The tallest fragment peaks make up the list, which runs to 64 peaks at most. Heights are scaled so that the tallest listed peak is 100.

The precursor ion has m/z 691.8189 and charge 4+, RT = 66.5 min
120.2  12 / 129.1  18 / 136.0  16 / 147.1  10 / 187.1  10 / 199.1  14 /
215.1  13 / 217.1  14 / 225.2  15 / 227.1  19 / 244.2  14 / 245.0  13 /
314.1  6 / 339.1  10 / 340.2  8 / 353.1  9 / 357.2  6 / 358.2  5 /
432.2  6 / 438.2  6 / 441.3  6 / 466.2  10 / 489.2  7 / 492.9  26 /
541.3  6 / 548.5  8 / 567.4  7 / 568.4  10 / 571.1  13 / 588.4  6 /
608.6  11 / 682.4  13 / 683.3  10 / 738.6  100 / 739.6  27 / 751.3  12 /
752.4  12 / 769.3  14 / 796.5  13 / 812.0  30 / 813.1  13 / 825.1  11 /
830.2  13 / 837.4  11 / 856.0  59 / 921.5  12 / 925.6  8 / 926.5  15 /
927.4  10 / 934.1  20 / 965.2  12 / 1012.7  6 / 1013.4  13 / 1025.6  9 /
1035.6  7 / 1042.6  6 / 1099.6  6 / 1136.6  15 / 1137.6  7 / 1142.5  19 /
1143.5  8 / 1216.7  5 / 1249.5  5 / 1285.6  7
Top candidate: SHQLTDSEDEFPEITEEMEKEIK (99%)
Monoisotopic mass: 2763.2433 Da; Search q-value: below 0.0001; Protein match: Sentrin-specific protease 1 (Senp1, P59110); Taxon: Mus musculus; Observed mass: 2763.246 Da
Fragment assignments:
imm F: 120.2
y1-H2O: 129.1
y1: 147.1
b2: 225.2
b3: 353.1
a4: 438.2
b4: 466.2
y12^3+: 492.9
b5: 567.4
b6: 682.4
y12^2+: 738.6
b7-H2O: 751.3
b7: 769.3
y13^2+: 812.0
y15^2+: 934.1
b9: 1013.4
y8: 1035.6
y18^2+: 1099.6
y9: 1136.6
y9 isotope: 1137.6
b10: 1142.5
b10 isotope: 1143.5

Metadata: Sample from Mus musculus. Experimental condition: strain: TX1072 female embryonic stem cell line or derived clone; material: embryonic stem cell nuclear extract; extract: anti-FLAG immunoprecipitation, on-bead digest. The proteins underwent trypsin digestion. Acquired on Orbitrap Fusion with HCD. Fragments were measured at unit resolution, so match them within 0.5 m/z.